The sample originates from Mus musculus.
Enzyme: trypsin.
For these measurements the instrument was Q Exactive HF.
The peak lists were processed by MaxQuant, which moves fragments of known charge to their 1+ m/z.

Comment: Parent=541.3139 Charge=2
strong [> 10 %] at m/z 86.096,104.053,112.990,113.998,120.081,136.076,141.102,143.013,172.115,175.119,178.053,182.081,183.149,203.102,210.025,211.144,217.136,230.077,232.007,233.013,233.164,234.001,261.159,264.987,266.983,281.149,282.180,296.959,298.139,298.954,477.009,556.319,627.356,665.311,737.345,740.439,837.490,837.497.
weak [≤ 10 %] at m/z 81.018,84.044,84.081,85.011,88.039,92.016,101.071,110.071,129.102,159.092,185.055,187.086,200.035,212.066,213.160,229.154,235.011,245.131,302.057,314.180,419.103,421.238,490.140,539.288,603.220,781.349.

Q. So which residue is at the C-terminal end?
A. Arginine [R].

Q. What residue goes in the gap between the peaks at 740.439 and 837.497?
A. A gap of 97.058 fits proline (P), residue mass 97.053.

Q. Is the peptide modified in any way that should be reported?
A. Nope.

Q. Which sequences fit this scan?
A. MIPIAPGINR, firm, 99%

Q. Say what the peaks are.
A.
86.096,Imm-L/I
104.053,Imm-M
175.119,y1
217.136,a2
245.131,b2
282.180,PIA internal
314.180,y6^2
539.288,y5-17
556.319,y5
627.356,y6
740.439,y7
837.497,y8